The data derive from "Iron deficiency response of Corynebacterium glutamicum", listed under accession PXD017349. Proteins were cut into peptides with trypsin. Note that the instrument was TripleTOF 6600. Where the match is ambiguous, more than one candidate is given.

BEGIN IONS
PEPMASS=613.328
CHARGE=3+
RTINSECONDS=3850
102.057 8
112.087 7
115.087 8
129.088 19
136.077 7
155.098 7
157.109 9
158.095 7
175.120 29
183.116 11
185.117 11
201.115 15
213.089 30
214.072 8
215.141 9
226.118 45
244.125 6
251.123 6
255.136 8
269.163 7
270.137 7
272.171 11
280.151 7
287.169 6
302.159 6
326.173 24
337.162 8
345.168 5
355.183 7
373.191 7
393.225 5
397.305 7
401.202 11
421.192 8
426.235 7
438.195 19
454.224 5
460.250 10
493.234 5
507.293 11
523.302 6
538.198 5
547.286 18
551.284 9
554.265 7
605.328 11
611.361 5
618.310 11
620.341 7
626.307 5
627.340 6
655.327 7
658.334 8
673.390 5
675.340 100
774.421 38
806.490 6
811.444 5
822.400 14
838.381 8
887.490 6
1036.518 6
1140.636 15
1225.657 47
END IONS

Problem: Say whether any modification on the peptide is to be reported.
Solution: No reportable modification.

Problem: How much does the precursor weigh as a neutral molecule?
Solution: 1836.962 Da. Working: subtract the proton mass 1.00728 from the m/z, then multiply by 3.

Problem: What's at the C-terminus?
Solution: Arginine, written R.

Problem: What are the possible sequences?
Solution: ISAEPQPDLLVGASGVER - secure, 99%

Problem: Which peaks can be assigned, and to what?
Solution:
175.120 y1
460.250 y4
547.286 y5
618.310 y6
675.340 y7
774.421 y8
887.490 y9
401.202 b4
626.307 b6
838.381 b8
157.109 y1-H2O
158.095 y1-NH3
183.116 b2-H2O
438.195 internal-PQPD
551.284 internal-PQPDL
112.087 imm(R-NH3)

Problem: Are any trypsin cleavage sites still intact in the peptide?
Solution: No, none.

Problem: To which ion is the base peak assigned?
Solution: m/z 675.340, ion y7, the last 7 residues (GASGVER), charge 1+.

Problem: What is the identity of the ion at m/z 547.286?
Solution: m/z 547.286 is identified as y5, representing the last 5 residues (SGVER), charge 1+.

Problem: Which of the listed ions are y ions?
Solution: y1, y4, y5, y6, y7, y8 and y9.